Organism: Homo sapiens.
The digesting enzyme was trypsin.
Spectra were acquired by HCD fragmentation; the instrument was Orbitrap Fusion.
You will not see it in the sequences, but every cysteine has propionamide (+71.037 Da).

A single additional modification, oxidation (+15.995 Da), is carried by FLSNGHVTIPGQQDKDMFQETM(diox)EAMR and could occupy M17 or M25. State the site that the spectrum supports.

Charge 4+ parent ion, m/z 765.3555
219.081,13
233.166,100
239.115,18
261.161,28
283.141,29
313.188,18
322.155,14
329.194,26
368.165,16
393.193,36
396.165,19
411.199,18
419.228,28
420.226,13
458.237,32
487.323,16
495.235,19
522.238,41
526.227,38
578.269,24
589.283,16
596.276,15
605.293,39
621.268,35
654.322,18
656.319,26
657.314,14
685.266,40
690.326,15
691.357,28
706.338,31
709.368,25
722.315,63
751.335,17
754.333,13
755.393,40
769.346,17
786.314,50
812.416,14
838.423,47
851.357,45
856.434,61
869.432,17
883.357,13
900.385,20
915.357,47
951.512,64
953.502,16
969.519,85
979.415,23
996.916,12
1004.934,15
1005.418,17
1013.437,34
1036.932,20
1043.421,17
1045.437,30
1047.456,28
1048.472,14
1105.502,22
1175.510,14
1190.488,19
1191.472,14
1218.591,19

The modification is assigned to M25: FLSNGHVTIPGQQDKDMFQETM(diox)EAM(ox)R. Agreement with y4 at 522.238, y6 at 786.314 and y7 at 915.357 is found for M25 but not for M17.

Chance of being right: 90%
Fragment matches:
233.166,a2
969.519,b9
951.512,b9-18
722.315,y6-64
856.434,b8
786.314,y6
915.357,y7
838.423,b8-18
851.357,y7-64
522.238,y4
685.266,y5
755.393,b7
526.227,int. PGQQD
393.193,y3
621.268,y5-64
1013.437,y17-64^2
458.237,y4-64
1045.437,y17^2
283.141,int. PGQ
261.161,b2
329.194,y3-64
656.319,b6
979.415,y8-64
1036.932,y17-17^2
1190.488,y9
396.165,int. SNGH
654.322,int. PGQQDK
411.199,int. PGQQ
1043.421,y8
869.432,b16^2
322.155,y2
219.081,int. AM(ox)
996.916,y16^2